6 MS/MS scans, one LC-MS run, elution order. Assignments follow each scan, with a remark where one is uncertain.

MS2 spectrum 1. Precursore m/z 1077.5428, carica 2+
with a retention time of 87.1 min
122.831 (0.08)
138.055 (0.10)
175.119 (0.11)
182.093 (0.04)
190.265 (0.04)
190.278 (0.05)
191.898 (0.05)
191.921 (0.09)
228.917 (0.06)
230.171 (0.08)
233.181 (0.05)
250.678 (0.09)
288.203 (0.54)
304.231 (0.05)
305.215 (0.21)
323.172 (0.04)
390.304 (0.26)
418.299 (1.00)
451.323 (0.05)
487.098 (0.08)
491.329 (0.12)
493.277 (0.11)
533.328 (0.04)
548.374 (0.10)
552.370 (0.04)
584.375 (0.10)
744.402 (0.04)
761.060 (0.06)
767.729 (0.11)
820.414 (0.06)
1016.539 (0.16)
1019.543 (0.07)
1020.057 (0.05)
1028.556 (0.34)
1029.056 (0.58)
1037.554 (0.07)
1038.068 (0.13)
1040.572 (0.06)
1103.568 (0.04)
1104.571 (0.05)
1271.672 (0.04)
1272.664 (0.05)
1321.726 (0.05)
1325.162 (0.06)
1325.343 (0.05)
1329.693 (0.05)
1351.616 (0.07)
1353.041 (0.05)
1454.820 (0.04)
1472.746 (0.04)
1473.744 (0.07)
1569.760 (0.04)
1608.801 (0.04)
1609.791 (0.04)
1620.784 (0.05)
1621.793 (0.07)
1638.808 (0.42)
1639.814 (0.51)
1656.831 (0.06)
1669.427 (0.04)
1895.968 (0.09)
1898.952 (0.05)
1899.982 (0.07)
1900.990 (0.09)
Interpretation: [+304.2071]-LPS[+79.9663]GSGPASPTTGSAVDIR
ID confidence: very likely, 85%
Close rivals: [+304.2071]-LPSGS[+79.9663]GPASPTTGSAVDIR - long shot, 5%
Monoisotopic mass: 2153.0690 Da; Residues the ladder does not order: P2-S3, G4-G6, P7-A8, P10-D17
Identified fragments under the best match:
122.831 (0.08) <n/a>
138.055 (0.10) <n/a>
175.119 (0.11) <y1>
182.093 (0.04) <n/a>
190.265 (0.04) <n/a>
190.278 (0.05) <n/a>
191.898 (0.05) <n/a>
191.921 (0.09) <n/a>
228.917 (0.06) <n/a>
230.171 (0.08) <n/a>
233.181 (0.05) <n/a>
250.678 (0.09) <n/a>
288.203 (0.54) <y2>
304.231 (0.05) <n/a>
305.215 (0.21) <whole tag>
323.172 (0.04) <n/a>
390.304 (0.26) <a1>
418.299 (1.00) <b1>
451.323 (0.05) <n/a>
487.098 (0.08) <n/a>
491.329 (0.12) <n/a>
493.277 (0.11) <n/a>
533.328 (0.04) <n/a>
548.374 (0.10) <n/a>
552.370 (0.04) <n/a>
584.375 (0.10) <b3-H3PO4>
744.402 (0.04) <n/a>
761.060 (0.06) <n/a>
767.729 (0.11) <n/a>
820.414 (0.06) <n/a>
1016.539 (0.16) <y10>
1019.543 (0.07) <n/a>
1020.057 (0.05) <n/a>
1028.556 (0.34) <prec-H3PO4++>
1029.056 (0.58) <prec-H3PO4++ 13C>
1037.554 (0.07) <n/a>
1038.068 (0.13) <n/a>
1040.572 (0.06) <b9-H3PO4>
1103.568 (0.04) <y11>
1104.571 (0.05) <n/a>
1271.672 (0.04) <y13>
1272.664 (0.05) <n/a>
1321.726 (0.05) <n/a>
1325.162 (0.06) <n/a>
1325.343 (0.05) <n/a>
1329.693 (0.05) <n/a>
1351.616 (0.07) <n/a>
1353.041 (0.05) <n/a>
1454.820 (0.04) <n/a>
1472.746 (0.04) <y16>
1473.744 (0.07) <n/a>
1569.760 (0.04) <n/a>
1608.801 (0.04) <n/a>
1609.791 (0.04) <n/a>
1620.784 (0.05) <n/a>
1621.793 (0.07) <n/a>
1638.808 (0.42) <y18-H3PO4>
1639.814 (0.51) <y18-H3PO4 13C>
1656.831 (0.06) <n/a>
1669.427 (0.04) <n/a>
1895.968 (0.09) <n/a>
1898.952 (0.05) <n/a>
1899.982 (0.07) <n/a>
1900.990 (0.09) <n/a>

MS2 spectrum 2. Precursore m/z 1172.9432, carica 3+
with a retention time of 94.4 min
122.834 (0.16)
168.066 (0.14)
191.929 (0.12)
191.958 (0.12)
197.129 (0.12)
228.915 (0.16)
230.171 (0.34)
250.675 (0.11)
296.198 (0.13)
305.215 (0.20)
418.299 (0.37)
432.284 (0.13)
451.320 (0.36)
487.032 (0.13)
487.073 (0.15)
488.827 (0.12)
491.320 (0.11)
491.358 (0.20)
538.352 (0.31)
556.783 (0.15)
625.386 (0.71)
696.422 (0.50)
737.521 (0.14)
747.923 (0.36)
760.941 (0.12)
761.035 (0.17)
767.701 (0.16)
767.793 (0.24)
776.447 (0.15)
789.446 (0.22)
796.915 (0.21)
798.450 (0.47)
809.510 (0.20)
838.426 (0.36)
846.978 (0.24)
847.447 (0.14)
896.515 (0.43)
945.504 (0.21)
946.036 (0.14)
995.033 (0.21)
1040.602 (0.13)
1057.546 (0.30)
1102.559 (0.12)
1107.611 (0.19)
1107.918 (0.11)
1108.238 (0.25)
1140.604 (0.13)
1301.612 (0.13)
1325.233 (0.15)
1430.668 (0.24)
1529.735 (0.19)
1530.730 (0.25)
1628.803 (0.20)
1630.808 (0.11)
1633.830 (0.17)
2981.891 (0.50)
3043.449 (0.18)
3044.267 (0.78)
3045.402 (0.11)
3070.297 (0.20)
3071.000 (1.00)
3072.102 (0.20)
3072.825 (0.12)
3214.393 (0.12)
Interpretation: [+304.2071]-K[+304.2071]GS[+79.9663]ISSTQDTPVVVEEDC[+57.0215]SLASSK[+304.2071]
ID confidence: near certain, 98%
Close rivals: nothing close
Monoisotopic mass: 3515.7888 Da; Residues the ladder does not order: G2-D9, P11-V12, V14-S19
Identified fragments:
122.834 (0.16) <n/a>
168.066 (0.14) <n/a>
191.929 (0.12) <n/a>
191.958 (0.12) <n/a>
197.129 (0.12) <n/a>
228.915 (0.16) <n/a>
230.171 (0.34) <n/a>
250.675 (0.11) <n/a>
296.198 (0.13) <int. PVV>
305.215 (0.20) <whole tag>
418.299 (0.37) <n/a>
432.284 (0.13) <b3-H3PO4++>
451.320 (0.36) <y1>
487.032 (0.13) <n/a>
487.073 (0.15) <n/a>
488.827 (0.12) <b4-H3PO4++>
491.320 (0.11) <n/a>
491.358 (0.20) <n/a>
538.352 (0.31) <y2>
556.783 (0.15) <n/a>
625.386 (0.71) <y3>
696.422 (0.50) <y4>
737.521 (0.14) <b1>
747.923 (0.36) <b9-H3PO4++>
760.941 (0.12) <n/a>
761.035 (0.17) <n/a>
767.701 (0.16) <n/a>
767.793 (0.24) <n/a>
776.447 (0.15) <n/a>
789.446 (0.22) <n/a>
796.915 (0.21) <b9++>
798.450 (0.47) <b10-H3PO4++>
809.510 (0.20) <y5>
838.426 (0.36) <b10-H2O++>
846.978 (0.24) <b11-H3PO4++>
847.447 (0.14) <b10++>
896.515 (0.43) <b12-H3PO4++>
945.504 (0.21) <b12++>
946.036 (0.14) <b13-H3PO4++>
995.033 (0.21) <b13++>
1040.602 (0.13) <n/a>
1057.546 (0.30) <n/a>
1102.559 (0.12) <n/a>
1107.611 (0.19) <n/a>
1107.918 (0.11) <n/a>
1108.238 (0.25) <n/a>
1140.604 (0.13) <n/a>
1301.612 (0.13) <n/a>
1325.233 (0.15) <n/a>
1430.668 (0.24) <n/a>
1529.735 (0.19) <n/a>
1530.730 (0.25) <n/a>
1628.803 (0.20) <n/a>
1630.808 (0.11) <n/a>
1633.830 (0.17) <n/a>
2981.891 (0.50) <n/a>
3043.449 (0.18) <n/a>
3044.267 (0.78) <n/a>
3045.402 (0.11) <n/a>
3070.297 (0.20) <n/a>
3071.000 (1.00) <n/a>
3072.102 (0.20) <n/a>
3072.825 (0.12) <n/a>
3214.393 (0.12) <n/a>

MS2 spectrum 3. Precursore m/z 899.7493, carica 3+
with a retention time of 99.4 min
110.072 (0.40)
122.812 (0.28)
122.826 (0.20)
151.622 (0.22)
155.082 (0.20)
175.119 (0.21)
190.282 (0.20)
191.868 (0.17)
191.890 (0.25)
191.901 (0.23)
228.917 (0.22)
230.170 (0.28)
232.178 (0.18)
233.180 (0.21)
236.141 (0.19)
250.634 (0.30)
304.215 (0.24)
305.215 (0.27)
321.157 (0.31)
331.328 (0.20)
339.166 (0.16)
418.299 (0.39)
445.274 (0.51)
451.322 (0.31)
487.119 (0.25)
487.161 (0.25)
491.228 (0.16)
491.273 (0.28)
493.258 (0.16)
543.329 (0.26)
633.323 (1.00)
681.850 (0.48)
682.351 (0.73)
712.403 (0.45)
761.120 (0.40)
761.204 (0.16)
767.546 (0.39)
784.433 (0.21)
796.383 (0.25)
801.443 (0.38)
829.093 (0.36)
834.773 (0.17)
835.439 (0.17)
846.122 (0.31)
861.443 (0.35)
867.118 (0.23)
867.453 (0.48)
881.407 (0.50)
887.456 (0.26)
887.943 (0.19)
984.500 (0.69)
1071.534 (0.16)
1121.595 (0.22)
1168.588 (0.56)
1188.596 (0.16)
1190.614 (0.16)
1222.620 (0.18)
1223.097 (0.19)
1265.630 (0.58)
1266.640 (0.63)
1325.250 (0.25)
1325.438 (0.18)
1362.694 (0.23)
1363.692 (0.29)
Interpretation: [+304.2071]-AS[+79.9663]PTGTPGTT[+79.9663]PPPSPGGGVGGAAWR
ID confidence: toss-up, 55%
Close rivals: [+304.2071]-AS[+79.9663]PTGT[+79.9663]PGTTPPPSPGGGVGGAAWR - long shot, 15%; [+304.2071]-AS[+79.9663]PTGTPGT[+79.9663]TPPPSPGGGVGGAAWR - long shot, 15%
Identified fragments under the best match:
110.072 (0.40) <n/a>
122.812 (0.28) <n/a>
122.826 (0.20) <n/a>
151.622 (0.22) <n/a>
155.082 (0.20) <n/a>
175.119 (0.21) <y1>
190.282 (0.20) <n/a>
191.868 (0.17) <n/a>
191.890 (0.25) <n/a>
191.901 (0.23) <n/a>
228.917 (0.22) <n/a>
230.170 (0.28) <n/a>
232.178 (0.18) <n/a>
233.180 (0.21) <n/a>
236.141 (0.19) <n/a>
250.634 (0.30) <n/a>
304.215 (0.24) <n/a>
305.215 (0.27) <whole tag>
321.157 (0.31) <n/a>
331.328 (0.20) <n/a>
339.166 (0.16) <int. PSPG>
418.299 (0.39) <n/a>
445.274 (0.51) <b2-H3PO4>
451.322 (0.31) <n/a>
487.119 (0.25) <n/a>
487.161 (0.25) <n/a>
491.228 (0.16) <n/a>
491.273 (0.28) <n/a>
493.258 (0.16) <n/a>
543.329 (0.26) <n/a>
633.323 (1.00) <y14++>
681.850 (0.48) <y15++>
682.351 (0.73) <y15++ 13C>
712.403 (0.45) <n/a>
761.120 (0.40) <n/a>
761.204 (0.16) <n/a>
767.546 (0.39) <n/a>
784.433 (0.21) <n/a>
796.383 (0.25) <n/a>
801.443 (0.38) <b6-H3PO4>
829.093 (0.36) <n/a>
834.773 (0.17) <n/a>
835.439 (0.17) <n/a>
846.122 (0.31) <n/a>
861.443 (0.35) <n/a>
867.118 (0.23) <n/a>
867.453 (0.48) <n/a>
881.407 (0.50) <b6-H2O>
887.456 (0.26) <y10>
887.943 (0.19) <n/a>
984.500 (0.69) <y11>
1071.534 (0.16) <y12>
1121.595 (0.22) <n/a>
1168.588 (0.56) <y13>
1188.596 (0.16) <n/a>
1190.614 (0.16) <n/a>
1222.620 (0.18) <n/a>
1223.097 (0.19) <n/a>
1265.630 (0.58) <y14>
1266.640 (0.63) <y14 13C>
1325.250 (0.25) <n/a>
1325.438 (0.18) <n/a>
1362.694 (0.23) <y15>
1363.692 (0.29) <y15 13C>

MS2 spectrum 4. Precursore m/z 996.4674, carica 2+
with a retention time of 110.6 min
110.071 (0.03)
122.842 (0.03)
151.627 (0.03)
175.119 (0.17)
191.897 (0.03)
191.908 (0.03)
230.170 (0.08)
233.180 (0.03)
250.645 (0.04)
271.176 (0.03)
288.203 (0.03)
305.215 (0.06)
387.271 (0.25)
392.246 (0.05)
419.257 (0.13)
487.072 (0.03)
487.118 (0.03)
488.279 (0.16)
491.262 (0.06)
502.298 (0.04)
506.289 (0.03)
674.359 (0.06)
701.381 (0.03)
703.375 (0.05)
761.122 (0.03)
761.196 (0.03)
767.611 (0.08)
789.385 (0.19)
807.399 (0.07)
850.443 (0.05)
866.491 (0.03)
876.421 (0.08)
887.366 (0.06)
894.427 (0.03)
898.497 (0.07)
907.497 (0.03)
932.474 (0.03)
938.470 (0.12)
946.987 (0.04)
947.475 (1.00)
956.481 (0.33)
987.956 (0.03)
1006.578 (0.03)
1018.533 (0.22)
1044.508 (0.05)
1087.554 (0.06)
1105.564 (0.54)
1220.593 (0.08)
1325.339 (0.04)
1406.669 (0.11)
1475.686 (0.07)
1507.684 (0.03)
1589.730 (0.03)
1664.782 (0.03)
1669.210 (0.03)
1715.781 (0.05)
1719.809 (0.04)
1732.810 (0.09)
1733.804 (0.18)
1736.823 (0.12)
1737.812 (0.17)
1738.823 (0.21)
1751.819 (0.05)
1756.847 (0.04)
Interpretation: [+304.2071]-NS[+79.9663]WDSPAFSNDVIR
ID confidence: near certain, 99%
Close rivals: nothing close
Monoisotopic mass: 1990.9111 Da; Residues the ladder does not order: P6-A7, S9-N10
Identified fragments:
110.071 (0.03) <n/a>
122.842 (0.03) <n/a>
151.627 (0.03) <n/a>
175.119 (0.17) <y1>
191.897 (0.03) <n/a>
191.908 (0.03) <n/a>
230.170 (0.08) <n/a>
233.180 (0.03) <n/a>
250.645 (0.04) <n/a>
271.176 (0.03) <y2-NH3>
288.203 (0.03) <y2>
305.215 (0.06) <whole tag>
387.271 (0.25) <y3>
392.246 (0.05) <n/a>
419.257 (0.13) <b1>
487.072 (0.03) <n/a>
487.118 (0.03) <n/a>
488.279 (0.16) <b2-H3PO4>
491.262 (0.06) <n/a>
502.298 (0.04) <y4>
506.289 (0.03) <n/a>
674.359 (0.06) <b3-H3PO4>
701.381 (0.03) <n/a>
703.375 (0.05) <y6>
761.122 (0.03) <n/a>
761.196 (0.03) <n/a>
767.611 (0.08) <n/a>
789.385 (0.19) <b4-H3PO4>
807.399 (0.07) <n/a>
850.443 (0.05) <y7>
866.491 (0.03) <n/a>
876.421 (0.08) <b5-H3PO4>
887.366 (0.06) <b4>
894.427 (0.03) <n/a>
898.497 (0.07) <n/a>
907.497 (0.03) <n/a>
932.474 (0.03) <n/a>
938.470 (0.12) <n/a>
946.987 (0.04) <n/a>
947.475 (1.00) <prec-H3PO4++>
956.481 (0.33) <n/a>
987.956 (0.03) <prec-NH3++>
1006.578 (0.03) <n/a>
1018.533 (0.22) <y9>
1044.508 (0.05) <b7-H3PO4>
1087.554 (0.06) <y10-H2O>
1105.564 (0.54) <y10>
1220.593 (0.08) <y11>
1325.339 (0.04) <n/a>
1406.669 (0.11) <y12>
1475.686 (0.07) <y13-H3PO4>
1507.684 (0.03) <b11-H3PO4>
1589.730 (0.03) <n/a>
1664.782 (0.03) <n/a>
1669.210 (0.03) <n/a>
1715.781 (0.05) <n/a>
1719.809 (0.04) <n/a>
1732.810 (0.09) <n/a>
1733.804 (0.18) <n/a>
1736.823 (0.12) <n/a>
1737.812 (0.17) <n/a>
1738.823 (0.21) <n/a>
1751.819 (0.05) <n/a>
1756.847 (0.04) <n/a>

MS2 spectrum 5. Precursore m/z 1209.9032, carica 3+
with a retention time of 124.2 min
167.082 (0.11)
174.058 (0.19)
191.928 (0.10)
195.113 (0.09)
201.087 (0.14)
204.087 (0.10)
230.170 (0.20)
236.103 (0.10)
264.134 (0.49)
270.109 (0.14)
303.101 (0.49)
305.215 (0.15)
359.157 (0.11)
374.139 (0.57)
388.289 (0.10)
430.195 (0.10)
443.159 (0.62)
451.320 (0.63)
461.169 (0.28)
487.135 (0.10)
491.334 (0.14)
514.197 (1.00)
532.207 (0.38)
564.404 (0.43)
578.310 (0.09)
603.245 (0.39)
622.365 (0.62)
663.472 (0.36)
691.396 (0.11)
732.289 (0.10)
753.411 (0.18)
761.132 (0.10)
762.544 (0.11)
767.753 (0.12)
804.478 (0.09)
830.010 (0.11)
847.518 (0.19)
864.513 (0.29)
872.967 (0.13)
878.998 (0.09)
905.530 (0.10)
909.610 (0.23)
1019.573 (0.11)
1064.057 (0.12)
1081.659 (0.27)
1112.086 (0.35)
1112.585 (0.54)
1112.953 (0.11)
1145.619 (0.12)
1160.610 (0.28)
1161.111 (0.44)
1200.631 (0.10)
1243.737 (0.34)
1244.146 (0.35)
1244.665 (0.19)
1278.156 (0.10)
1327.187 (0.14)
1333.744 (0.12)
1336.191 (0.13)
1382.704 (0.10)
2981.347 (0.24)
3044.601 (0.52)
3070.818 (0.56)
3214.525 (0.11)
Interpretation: [+42.0106]-MEASAAEQPSS[+79.9663]PPPPLGDHC[+57.0215]IHDGDFVVLK[+304.2071]
ID confidence: likely, 75%
Close rivals: [+42.0106]-MEASAAEQPS[+79.9663]SPPPPLGDHC[+57.0215]IHDGDFVVLK[+304.2071] - long shot, 25%
Identified fragments under the best match:
167.082 (0.11) <n/a>
174.058 (0.19) <b1>
191.928 (0.10) <n/a>
195.113 (0.09) <int. PP>
201.087 (0.14) <int. EA>
204.087 (0.10) <n/a>
230.170 (0.20) <n/a>
236.103 (0.10) <n/a>
264.134 (0.49) <n/a>
270.109 (0.14) <n/a>
303.101 (0.49) <b2>
305.215 (0.15) <whole tag>
359.157 (0.11) <int. EASA>
374.139 (0.57) <b3>
388.289 (0.10) <n/a>
430.195 (0.10) <n/a>
443.159 (0.62) <b4-H2O>
451.320 (0.63) <y1>
461.169 (0.28) <b4>
487.135 (0.10) <n/a>
491.334 (0.14) <n/a>
514.197 (1.00) <b5-H2O>
532.207 (0.38) <b5>
564.404 (0.43) <y2>
578.310 (0.09) <n/a>
603.245 (0.39) <b6>
622.365 (0.62) <n/a>
663.472 (0.36) <y3>
691.396 (0.11) <n/a>
732.289 (0.10) <b7>
753.411 (0.18) <n/a>
761.132 (0.10) <n/a>
762.544 (0.11) <y4>
767.753 (0.12) <n/a>
804.478 (0.09) <n/a>
830.010 (0.11) <n/a>
847.518 (0.19) <n/a>
864.513 (0.29) <n/a>
872.967 (0.13) <n/a>
878.998 (0.09) <n/a>
905.530 (0.10) <n/a>
909.610 (0.23) <y5>
1019.573 (0.11) <n/a>
1064.057 (0.12) <n/a>
1081.659 (0.27) <y7>
1112.086 (0.35) <y17++>
1112.585 (0.54) <y17++ 13C>
1112.953 (0.11) <n/a>
1145.619 (0.12) <n/a>
1160.610 (0.28) <y18++>
1161.111 (0.44) <y18++ 13C>
1200.631 (0.10) <y19-NH3++>
1243.737 (0.34) <n/a>
1244.146 (0.35) <n/a>
1244.665 (0.19) <n/a>
1278.156 (0.10) <n/a>
1327.187 (0.14) <n/a>
1333.744 (0.12) <y9>
1336.191 (0.13) <n/a>
1382.704 (0.10) <n/a>
2981.347 (0.24) <n/a>
3044.601 (0.52) <n/a>
3070.818 (0.56) <n/a>
3214.525 (0.11) <n/a>

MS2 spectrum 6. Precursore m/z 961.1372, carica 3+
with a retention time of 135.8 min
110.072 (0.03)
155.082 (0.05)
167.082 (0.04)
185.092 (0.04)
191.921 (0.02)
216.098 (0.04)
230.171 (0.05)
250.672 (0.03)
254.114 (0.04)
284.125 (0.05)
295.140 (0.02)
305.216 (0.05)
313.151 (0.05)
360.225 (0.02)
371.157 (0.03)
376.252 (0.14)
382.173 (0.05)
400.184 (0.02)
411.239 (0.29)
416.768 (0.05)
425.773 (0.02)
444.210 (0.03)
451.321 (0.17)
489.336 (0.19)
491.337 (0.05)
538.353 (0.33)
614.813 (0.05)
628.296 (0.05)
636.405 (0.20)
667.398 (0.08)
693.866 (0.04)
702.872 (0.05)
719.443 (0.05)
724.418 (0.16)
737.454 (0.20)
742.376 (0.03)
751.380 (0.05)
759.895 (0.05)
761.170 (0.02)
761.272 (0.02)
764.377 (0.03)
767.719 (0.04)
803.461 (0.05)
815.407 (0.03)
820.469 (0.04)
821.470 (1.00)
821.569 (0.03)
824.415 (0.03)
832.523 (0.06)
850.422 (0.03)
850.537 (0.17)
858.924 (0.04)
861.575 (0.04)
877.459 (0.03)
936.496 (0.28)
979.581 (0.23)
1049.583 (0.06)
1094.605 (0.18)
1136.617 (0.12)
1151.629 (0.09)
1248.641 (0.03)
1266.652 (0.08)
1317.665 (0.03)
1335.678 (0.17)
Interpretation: [+304.2071]-ALFTLEDGDS[+79.9663]PSQSLDPGESK[+304.2071]
ID confidence: very likely, 95%
Close rivals: [+304.2071]-ALFTLEDGDSPS[+79.9663]QSLDPGESK[+304.2071] - long shot, 5%
Monoisotopic mass: 2880.3927 Da; Residues the ladder does not order: S10-Q13
Identified fragments under the best match:
110.072 (0.03) <n/a>
155.082 (0.05) <int. PG>
167.082 (0.04) <int. PS-H2O>
185.092 (0.04) <int. PS>
191.921 (0.02) <n/a>
216.098 (0.04) <int. SQ>
230.171 (0.05) <n/a>
250.672 (0.03) <n/a>
254.114 (0.04) <n/a>
284.125 (0.05) <int. PGE>
295.140 (0.02) <int. PSQ-H2O>
305.216 (0.05) <whole tag>
313.151 (0.05) <int. PSQ>
360.225 (0.02) <n/a>
371.157 (0.03) <int. PGES>
376.252 (0.14) <b1>
382.173 (0.05) <n/a>
400.184 (0.02) <int. PSQS>
411.239 (0.29) <y5++>
416.768 (0.05) <n/a>
425.773 (0.02) <n/a>
444.210 (0.03) <int. QSLD>
451.321 (0.17) <y1>
489.336 (0.19) <b2>
491.337 (0.05) <n/a>
538.353 (0.33) <y2>
614.813 (0.05) <n/a>
628.296 (0.05) <int. PSQSLD>
636.405 (0.20) <b3>
667.398 (0.08) <y3>
693.866 (0.04) <n/a>
702.872 (0.05) <n/a>
719.443 (0.05) <b4-H2O>
724.418 (0.16) <y4>
737.454 (0.20) <b4>
742.376 (0.03) <n/a>
751.380 (0.05) <n/a>
759.895 (0.05) <n/a>
761.170 (0.02) <n/a>
761.272 (0.02) <n/a>
764.377 (0.03) <n/a>
767.719 (0.04) <n/a>
803.461 (0.05) <y5-H2O>
815.407 (0.03) <n/a>
820.469 (0.04) <n/a>
821.470 (1.00) <y5>
821.569 (0.03) <n/a>
824.415 (0.03) <n/a>
832.523 (0.06) <b5-H2O>
850.422 (0.03) <n/a>
850.537 (0.17) <b5>
858.924 (0.04) <n/a>
861.575 (0.04) <n/a>
877.459 (0.03) <n/a>
936.496 (0.28) <y6>
979.581 (0.23) <b6>
1049.583 (0.06) <y7>
1094.605 (0.18) <b7>
1136.617 (0.12) <y8>
1151.629 (0.09) <b8>
1248.641 (0.03) <b9-H2O>
1266.652 (0.08) <b9>
1317.665 (0.03) <n/a>
1335.678 (0.17) <b10-H3PO4>

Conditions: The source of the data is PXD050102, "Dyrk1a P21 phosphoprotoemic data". In terms of species, the sample is from Mus musculus. The study characterises knock-in mice carrying a human autism-linked Dyrk1a frameshift mutation (I48K) and tests whether early chronic lithium treatment rescues their phenotypes. Whole-brain phospho-proteomes were compared between wild-type and mutant mice, vehicle- or lithium-treated, at postnatal day 21. Only two fraction runs are deposited, so each run likely holds several conditions. Conditions of this sample: material: whole brain; time: postnatal day 21; extract: phosphopeptide immunoaffinity enrichment. The enzyme used for digestion was trypsin. Fragmentation: HCD; instrument: Orbitrap Fusion.